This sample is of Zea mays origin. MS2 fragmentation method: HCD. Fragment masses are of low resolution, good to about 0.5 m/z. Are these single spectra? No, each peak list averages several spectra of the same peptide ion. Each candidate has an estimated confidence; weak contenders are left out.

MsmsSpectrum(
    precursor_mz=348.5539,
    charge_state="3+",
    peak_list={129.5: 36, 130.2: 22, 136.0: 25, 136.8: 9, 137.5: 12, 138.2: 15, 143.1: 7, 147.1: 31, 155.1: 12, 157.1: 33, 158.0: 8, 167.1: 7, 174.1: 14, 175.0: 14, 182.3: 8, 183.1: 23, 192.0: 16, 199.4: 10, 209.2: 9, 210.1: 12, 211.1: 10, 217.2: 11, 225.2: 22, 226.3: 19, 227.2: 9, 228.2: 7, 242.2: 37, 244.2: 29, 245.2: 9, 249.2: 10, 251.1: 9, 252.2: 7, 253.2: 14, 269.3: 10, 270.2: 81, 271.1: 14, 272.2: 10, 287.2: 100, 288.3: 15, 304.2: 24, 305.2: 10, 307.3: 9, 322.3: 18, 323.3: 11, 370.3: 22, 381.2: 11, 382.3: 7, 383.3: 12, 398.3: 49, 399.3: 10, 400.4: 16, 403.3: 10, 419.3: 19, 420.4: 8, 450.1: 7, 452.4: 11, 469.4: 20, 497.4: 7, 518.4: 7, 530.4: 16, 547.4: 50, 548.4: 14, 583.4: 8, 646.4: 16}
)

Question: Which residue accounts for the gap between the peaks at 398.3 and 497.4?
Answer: The gap equals 99.1 and corresponds to valine (V), which has a residue mass of 99.1.

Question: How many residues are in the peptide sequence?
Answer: Number of residues: 8.

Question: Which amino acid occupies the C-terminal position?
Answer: Lysine [K].

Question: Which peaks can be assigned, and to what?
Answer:
130.2	y1-NH3
147.1	y1
242.2	a2
244.2	y2
249.2	b4^2
253.2	b2-NH3
270.2	b2
370.3	a3
381.2	b3-NH3
383.3	y3-NH3
398.3	b3
399.3	b3 13C
400.4	y3
497.4	b4
547.4	y4
548.4	y4 13C
646.4	y5

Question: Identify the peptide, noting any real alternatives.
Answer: RLQVFRPK [confident, 99%]

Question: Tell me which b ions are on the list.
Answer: b2, b3 and b4.

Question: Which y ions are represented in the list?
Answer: y1, y2, y3, y4 and y5.